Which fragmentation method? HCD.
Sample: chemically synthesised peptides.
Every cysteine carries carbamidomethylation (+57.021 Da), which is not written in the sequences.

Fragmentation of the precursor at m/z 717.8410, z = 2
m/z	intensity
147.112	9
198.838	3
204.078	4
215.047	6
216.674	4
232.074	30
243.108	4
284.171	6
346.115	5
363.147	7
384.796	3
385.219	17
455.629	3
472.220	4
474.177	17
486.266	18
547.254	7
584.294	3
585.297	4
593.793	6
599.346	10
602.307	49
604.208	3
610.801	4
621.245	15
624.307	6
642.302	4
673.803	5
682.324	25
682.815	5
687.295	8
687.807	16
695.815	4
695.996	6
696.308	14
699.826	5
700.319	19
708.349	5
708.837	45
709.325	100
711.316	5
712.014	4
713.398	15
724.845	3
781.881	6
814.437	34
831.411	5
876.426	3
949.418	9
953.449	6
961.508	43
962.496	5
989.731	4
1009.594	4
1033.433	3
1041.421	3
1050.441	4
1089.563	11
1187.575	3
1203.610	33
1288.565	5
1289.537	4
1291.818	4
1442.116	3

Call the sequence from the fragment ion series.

Precursor neutral mass is 1433.667 Da (m/z 717.8410, charge state 2+).

y ions, from the C-terminus, starting at water plus a proton (19.018):
y1 147.112: +128.094 = K
y2 284.171: +137.059 = H
y3 385.219: +101.048 = T
y4 486.266: +101.047 = T
y5 599.346: +113.080 = L/I
y6 713.398: +114.052 = N
y7 814.437: +101.039 = T
y8 961.508: +147.071 = F
y9 1089.563: +128.055 = Q
y10 1203.610: +114.047 = N
Remainder from the last y ion to MH+: 231.06 = a gap that may be A + C(+57.02) (this step gives no order)

b ions: N-terminus first, starting mass one proton (1.007):
b2 232.074: +231.067 = a gap that may be A + C(+57.02) (this step gives no order)
b3 346.115: +114.041 = N
b4 474.177: +128.062 = Q
b5 621.245: +147.068 = F
b? 949.418: +328.173 = a gap (residues unknown)
b? 1288.565: +339.147 = a gap (residues unknown)
MH+ less water exceeds the last b ion by 128.10, corresponding to K

Putting the steps together: [231.067 Da]NQFTNLTTHK. This is not a full sequence. L stands for leucine or isoleucine, which have the same mass.

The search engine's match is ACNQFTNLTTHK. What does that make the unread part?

AC(cam) accounts for the 231.067 gap (calc. 231.068).
Whole peptide: calculated 1433.672 Da, measured 1433.667.

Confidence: very strong, 99%
Fragment annotation: precursor-17^2 709.325; y10^2 602.307; precursor-18^2 708.837; y8 961.508; y7 814.437; y10 1203.610; b2 232.074; y11^2 682.324; y4 486.266; y3 385.219; b4 474.177; b5 621.245; y6 713.398; y9 1089.563; y5 599.346; y1 147.112; b8 949.418; y10-17^2 593.793; y2 284.171; b3 346.115; b11 1288.565; y11-17^2 673.803; a2 204.078; internal NQ 243.108; b9-17 1033.433; b5-17 604.208